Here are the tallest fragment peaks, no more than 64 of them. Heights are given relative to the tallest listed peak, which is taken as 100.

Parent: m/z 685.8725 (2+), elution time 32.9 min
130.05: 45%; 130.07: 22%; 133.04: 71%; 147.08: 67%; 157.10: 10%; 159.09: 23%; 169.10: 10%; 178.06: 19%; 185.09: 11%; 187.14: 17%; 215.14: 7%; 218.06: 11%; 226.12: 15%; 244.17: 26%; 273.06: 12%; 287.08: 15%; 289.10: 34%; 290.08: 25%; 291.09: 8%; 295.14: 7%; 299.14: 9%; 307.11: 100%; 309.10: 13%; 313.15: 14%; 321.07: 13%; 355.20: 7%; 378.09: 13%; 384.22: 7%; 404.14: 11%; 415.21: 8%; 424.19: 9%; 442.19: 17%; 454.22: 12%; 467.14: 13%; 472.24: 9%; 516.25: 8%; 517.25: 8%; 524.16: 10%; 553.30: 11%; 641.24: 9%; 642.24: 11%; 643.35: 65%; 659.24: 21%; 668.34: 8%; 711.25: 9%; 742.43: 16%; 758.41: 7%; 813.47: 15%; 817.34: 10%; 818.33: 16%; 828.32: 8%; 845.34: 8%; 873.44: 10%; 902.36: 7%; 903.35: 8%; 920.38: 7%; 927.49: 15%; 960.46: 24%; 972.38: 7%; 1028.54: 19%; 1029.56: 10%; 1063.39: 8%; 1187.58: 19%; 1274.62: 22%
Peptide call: TLQTNAVPVNTGR (0.90)
Theoretical neutral mass: 1369.7314 Da | Share of listed intensity explained: 14% | Backbone bonds with an ion: 6 of 12 | Protein match: DNA, SC009 (AO090009000471, Q2UU40) | Protein positions: 221-233 | Neutral mass: 1369.730 Da | Peptide ends: one end was not made by the enzyme | Residues the ladder does not order: T1-L2, P8-R13
Fragment ions:
130.05: 45% <?>; 130.07: 22% <?>; 133.04: 71% <?>; 147.08: 67% <?>; 157.10: 10% <?>; 159.09: 23% <?>; 169.10: 10% <?>; 178.06: 19% <?>; 185.09: 11% <?>; 187.14: 17% <a2>; 215.14: 7% <b2>; 218.06: 11% <?>; 226.12: 15% <?>; 244.17: 26% <?>; 273.06: 12% <?>; 287.08: 15% <?>; 289.10: 34% <?>; 290.08: 25% <?>; 291.09: 8% <?>; 295.14: 7% <?>; 299.14: 9% <?>; 307.11: 100% <?>; 309.10: 13% <?>; 313.15: 14% <?>; 321.07: 13% <?>; 355.20: 7% <?>; 378.09: 13% <?>; 384.22: 7% <?>; 404.14: 11% <?>; 415.21: 8% <?>; 424.19: 9% <?>; 442.19: 17% <?>; 454.22: 12% <?>; 467.14: 13% <?>; 472.24: 9% <?>; 516.25: 8% <?>; 517.25: 8% <?>; 524.16: 10% <?>; 553.30: 11% <?>; 641.24: 9% <?>; 642.24: 11% <?>; 643.35: 65% <y6>; 659.24: 21% <?>; 668.34: 8% <?>; 711.25: 9% <?>; 742.43: 16% <y7>; 758.41: 7% <?>; 813.47: 15% <y8>; 817.34: 10% <?>; 818.33: 16% <?>; 828.32: 8% <?>; 845.34: 8% <?>; 873.44: 10% <?>; 902.36: 7% <?>; 903.35: 8% <?>; 920.38: 7% <?>; 927.49: 15% <y9>; 960.46: 24% <?>; 972.38: 7% <?>; 1028.54: 19% <y10>; 1029.56: 10% <?>; 1063.39: 8% <?>; 1187.58: 19% <?>; 1274.62: 22% <?>

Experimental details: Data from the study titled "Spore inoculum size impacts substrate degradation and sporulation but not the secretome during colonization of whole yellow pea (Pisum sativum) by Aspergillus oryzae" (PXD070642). The study's record names Lathyrus oleraceus and Aspergillus oryzae RIB40. Aqueous extracts of colonized peas; SDC lysis, TCEP/CAA reduction-alkylation, Lys-C/trypsin digestion, C18 cleanup; nanoLC C18 85 min gradient, Orbitrap Exploris 480 DDA HCD, technical triplicates. Sample conditions: material: aqueous extract of colonized pea; time: 7 days; medium: whole yellow pea (solid-state fermentation). Peptides were generated by digestion with trypsin. The mass spectrometer was Orbitrap Exploris 480.